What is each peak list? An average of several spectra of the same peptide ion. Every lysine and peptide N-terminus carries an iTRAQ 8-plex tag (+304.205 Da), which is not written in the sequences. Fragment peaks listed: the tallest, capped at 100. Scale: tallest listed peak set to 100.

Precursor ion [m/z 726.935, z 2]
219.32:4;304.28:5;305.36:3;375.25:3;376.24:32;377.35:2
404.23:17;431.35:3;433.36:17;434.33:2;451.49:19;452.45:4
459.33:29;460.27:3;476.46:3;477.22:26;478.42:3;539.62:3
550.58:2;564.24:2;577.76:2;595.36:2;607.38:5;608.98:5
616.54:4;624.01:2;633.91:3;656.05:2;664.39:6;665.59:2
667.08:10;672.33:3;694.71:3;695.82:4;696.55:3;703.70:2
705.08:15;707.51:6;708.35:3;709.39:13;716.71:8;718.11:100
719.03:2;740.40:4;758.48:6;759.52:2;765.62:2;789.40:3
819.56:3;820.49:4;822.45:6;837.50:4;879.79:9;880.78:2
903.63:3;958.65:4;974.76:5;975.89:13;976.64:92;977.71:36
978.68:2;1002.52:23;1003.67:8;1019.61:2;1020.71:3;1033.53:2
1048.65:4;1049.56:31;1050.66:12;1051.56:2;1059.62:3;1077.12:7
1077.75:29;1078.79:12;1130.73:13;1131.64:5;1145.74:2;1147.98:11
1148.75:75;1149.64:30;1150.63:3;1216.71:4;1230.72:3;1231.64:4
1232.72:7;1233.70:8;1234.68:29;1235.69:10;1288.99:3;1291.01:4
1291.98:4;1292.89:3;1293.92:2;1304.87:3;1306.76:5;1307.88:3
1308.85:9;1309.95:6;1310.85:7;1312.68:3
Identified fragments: 451.49 = y(1), 550.58 = y(2), 607.38 = y(3), 664.39 = y(4), 765.62 = y(5), 879.79 = y(7), 976.64 = y(8), 1077.75 = y(9), 376.24 = b(1), 477.22 = b(2), 789.40 = b(6), 903.63 = b(8), 1002.52 = b(9), 433.36 = y(1)-H2O, 958.65 = y(8)-H2O, 1059.62 = y(9)-H2O, 459.33 = b(2)-H2O, 718.11 = parent-H2O^2, 377.35 = b(1) isotope, 452.45 = y(1) isotope, 460.27 = b(2)-H2O isotope, 478.42 = b(2) isotope, 880.78 = y(7) isotope, 977.71 = y(8) isotope, 1003.67 = b(9) isotope, 1078.79 = y(9) isotope
Putative peptide: ATPGGTGGVK - 99%
Elemental formula: C49[13C]14H109N17[15N]2O19
Explained intensity: 48%
Order not fixed by the main ion series: none

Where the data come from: Material from Arabidopsis thaliana was analysed. Fragmentation used: CID. Fragment m/z values are accurate only to about 0.5.